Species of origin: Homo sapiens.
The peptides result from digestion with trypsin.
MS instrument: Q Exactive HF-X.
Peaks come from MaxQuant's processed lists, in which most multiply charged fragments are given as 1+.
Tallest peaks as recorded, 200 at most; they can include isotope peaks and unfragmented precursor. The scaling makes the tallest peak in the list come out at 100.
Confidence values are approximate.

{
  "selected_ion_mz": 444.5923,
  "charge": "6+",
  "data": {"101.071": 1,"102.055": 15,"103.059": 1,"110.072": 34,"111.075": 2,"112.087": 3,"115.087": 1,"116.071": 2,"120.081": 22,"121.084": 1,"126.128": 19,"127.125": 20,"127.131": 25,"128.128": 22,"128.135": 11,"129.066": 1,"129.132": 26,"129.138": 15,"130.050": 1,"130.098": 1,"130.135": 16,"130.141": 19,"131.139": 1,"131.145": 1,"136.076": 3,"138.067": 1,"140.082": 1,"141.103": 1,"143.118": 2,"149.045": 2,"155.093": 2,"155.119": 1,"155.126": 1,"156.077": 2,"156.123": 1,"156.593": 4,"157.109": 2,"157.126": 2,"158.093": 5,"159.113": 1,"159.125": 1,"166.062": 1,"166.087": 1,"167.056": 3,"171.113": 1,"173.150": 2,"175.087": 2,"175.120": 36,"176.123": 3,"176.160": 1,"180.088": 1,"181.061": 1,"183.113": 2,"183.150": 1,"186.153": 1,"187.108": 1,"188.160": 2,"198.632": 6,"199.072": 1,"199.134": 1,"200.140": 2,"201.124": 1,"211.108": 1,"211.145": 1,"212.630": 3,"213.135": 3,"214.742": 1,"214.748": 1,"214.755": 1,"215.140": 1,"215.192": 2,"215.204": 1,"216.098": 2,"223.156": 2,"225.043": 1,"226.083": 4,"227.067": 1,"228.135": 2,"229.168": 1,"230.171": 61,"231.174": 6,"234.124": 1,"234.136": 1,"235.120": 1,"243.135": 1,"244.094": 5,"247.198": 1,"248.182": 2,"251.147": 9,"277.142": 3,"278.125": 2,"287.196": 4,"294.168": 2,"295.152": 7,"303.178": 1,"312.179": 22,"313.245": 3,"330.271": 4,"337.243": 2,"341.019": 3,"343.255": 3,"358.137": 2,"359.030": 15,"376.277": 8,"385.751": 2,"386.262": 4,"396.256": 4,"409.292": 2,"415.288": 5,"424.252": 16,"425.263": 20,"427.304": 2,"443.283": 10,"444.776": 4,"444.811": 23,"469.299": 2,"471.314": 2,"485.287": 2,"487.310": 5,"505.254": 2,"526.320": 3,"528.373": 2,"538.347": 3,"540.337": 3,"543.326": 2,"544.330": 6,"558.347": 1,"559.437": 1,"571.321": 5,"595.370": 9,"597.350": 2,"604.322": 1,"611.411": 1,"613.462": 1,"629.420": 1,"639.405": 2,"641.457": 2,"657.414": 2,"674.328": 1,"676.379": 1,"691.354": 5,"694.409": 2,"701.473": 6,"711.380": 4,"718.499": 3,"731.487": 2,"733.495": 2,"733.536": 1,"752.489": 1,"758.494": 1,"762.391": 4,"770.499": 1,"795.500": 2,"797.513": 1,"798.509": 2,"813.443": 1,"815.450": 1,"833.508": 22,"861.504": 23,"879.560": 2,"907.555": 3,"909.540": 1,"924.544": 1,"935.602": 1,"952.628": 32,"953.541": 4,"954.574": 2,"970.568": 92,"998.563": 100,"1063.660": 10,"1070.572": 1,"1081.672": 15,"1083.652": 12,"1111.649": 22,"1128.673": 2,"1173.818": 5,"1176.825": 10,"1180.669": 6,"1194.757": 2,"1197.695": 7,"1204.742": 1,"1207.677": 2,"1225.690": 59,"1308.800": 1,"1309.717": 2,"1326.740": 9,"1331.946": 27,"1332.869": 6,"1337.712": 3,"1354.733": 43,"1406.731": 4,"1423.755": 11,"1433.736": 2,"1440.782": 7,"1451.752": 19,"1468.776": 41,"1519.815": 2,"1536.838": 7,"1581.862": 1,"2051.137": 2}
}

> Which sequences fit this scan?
{"[+229.1629]-K[+229.1629]NC[+57.0215]HLNENIEK[+229.1629]GLLHR": "99%"}

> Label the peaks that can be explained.
102.055 [imm E]; 103.059 [imm E M+1]; 110.072 [imm H]; 111.075 [imm H M+1]; 112.087 [imm R-NH3]; 126.128 [reporter ion]; 127.125 [reporter ion]; 127.131 [reporter ion]; 128.128 [reporter ion]; 128.135 [reporter ion]; 129.132 [reporter ion]; 129.138 [reporter ion]; 130.135 [reporter ion]; 130.141 [reporter ion]; 131.139 [reporter ion]; 131.145 [reporter ion]; 143.118 [int GL-CO]; 156.593 [y2(2+)]; 157.109 [y1-H2O]; 158.093 [y1-NH3]; 171.113 [int GL]; 175.120 [y1]; 176.123 [y1 M+1]; 200.140 [int LN-CO]; 213.135 [y3(2+)]; 215.140 [int IE-CO]; 216.098 [int NE-CO]; 226.083 [int NE-H2O]; 228.135 [int LN]; 230.171 [tag ion]; 231.174 [tag ion M+1]; 243.135 [int IE]; 244.094 [int NE]; 294.168 [y2-H2O]; 295.152 [y2-NH3]; 312.179 [y2]; 358.137 [int NEN]; 415.288 [int K[+229.1629]G]; 425.263 [y3]; 469.299 [int EK[+229.1629]-H2O]; 487.310 [int EK[+229.1629]]; 526.320 [int EK[+229.1629]G-H2O]; 528.373 [int K[+229.1629]GL]; 538.347 [y4]; 544.330 [int EK[+229.1629]G]; 559.437 [a1]; 595.370 [y5]; 641.457 [int K[+229.1629]GLL]; 657.414 [int IEK[+229.1629]G]; 701.473 [b2]; 833.508 [a3]; 861.504 [b3]; 935.602 [y6-NH3]; 952.628 [y6]; 970.568 [a4]; 998.563 [b4]; 1063.660 [y7-H2O]; 1081.672 [y7]; 1083.652 [a5]; 1111.649 [b5]; 1194.757 [y8]; 1197.695 [a6]; 1207.677 [b6-H2O]; 1225.690 [b6]; 1308.800 [y9]; 1326.740 [a7]; 1337.712 [b7-NH3]; 1354.733 [b7]; 1440.782 [a8]; 1451.752 [b8-NH3]; 1468.776 [b8]; 1581.862 [b9]; 2051.137 [b11-NH3]

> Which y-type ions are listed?
y1, y2, y3, y4, y5, y6, y7, y8 and y9.

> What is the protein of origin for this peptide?
Isopentenyl-diphosphate Delta-isomerase 1 (IDI1, Q13907), residues 37 to 52.

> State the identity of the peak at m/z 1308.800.
The peak at m/z 1308.800 belongs to y9, i.e. the last 9 residues (NIEKGLLHR), charge 1+.

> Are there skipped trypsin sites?
Cleavage was missed after K1 and K11, for a total of 2.